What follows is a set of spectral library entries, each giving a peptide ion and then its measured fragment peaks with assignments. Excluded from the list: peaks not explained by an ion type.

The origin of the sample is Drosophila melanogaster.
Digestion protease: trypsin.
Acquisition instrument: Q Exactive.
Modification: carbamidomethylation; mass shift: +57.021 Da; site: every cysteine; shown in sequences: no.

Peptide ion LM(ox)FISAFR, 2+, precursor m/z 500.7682
740.408 100 "y6"; 480.256 34 "y4"; 593.343 25 "y5";
261.127 18 "b2"; 197.128 14 "b2-64"; 120.081 10 "imm(F)";
175.119 7 "y1"; 408.194 5 "b3"; 762.423 4 "b7-64";
261.157 3 "int. FI"; 468.769 3 "parent-64^2+"; 305.161 3 "y2-17"
Confidence: 99%